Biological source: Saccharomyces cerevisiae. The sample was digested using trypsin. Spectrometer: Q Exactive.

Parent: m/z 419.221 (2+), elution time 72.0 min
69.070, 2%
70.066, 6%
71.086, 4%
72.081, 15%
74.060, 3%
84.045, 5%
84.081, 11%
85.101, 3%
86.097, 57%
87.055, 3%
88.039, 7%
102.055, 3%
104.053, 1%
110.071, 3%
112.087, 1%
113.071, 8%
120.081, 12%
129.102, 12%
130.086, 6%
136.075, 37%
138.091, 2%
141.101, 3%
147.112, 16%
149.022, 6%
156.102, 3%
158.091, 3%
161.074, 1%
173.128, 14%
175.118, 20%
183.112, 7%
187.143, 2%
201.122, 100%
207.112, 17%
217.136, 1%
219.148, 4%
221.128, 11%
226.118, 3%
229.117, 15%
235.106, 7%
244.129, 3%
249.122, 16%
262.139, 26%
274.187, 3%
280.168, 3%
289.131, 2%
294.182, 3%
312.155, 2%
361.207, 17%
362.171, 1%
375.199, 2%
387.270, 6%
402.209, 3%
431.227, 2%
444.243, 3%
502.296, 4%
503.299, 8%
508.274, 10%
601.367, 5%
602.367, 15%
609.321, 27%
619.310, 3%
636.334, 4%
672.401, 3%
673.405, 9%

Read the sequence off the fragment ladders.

Charge 2+ and m/z 419.221 put the neutral mass of the precursor at 836.427 Da.

The y series goes from the C-terminus, and its starting value is water plus a proton (19.018):
y1 147.112: +128.094 = K
y2 262.139: +115.027 = D
y3 361.207: +99.068 = V
y4 508.274: +147.067 = F
y5 609.321: +101.047 = T
Subtracting the last y ion from MH+: 228.11 = maybe D + L/I, or E + V; order not shown

These steps get as far as [gap 228.11]TFVDK, leaving the gaps open.

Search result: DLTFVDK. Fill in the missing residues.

228.11 Da is DL, whose residues add up to 228.111.
The peptide's calculated mass is 836.428 Da.

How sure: confident
Peak annotations:
72.081,imm. V
74.060,imm. T
84.081,imm. K-NH3
86.097,imm. L/I
88.039,a_1
120.081,imm. F
129.102,y_1-H2O
130.086,y_1-NH3
147.112,y_1
201.122,a_2
221.128,TF-CO internal
229.117,b_2
244.129,y_2-H2O
249.122,TF internal
262.139,y_2
312.155,b_3-H2O
361.207,y_3
362.171,FVD internal
508.274,y_4
609.321,y_5
Likely also present: YAVDLVR (2+, m/z 418.24): y_1 175.118, b_2 235.106, y_2 274.187, y_3 387.270, y_4 502.296, y_5 601.367, y_6 672.401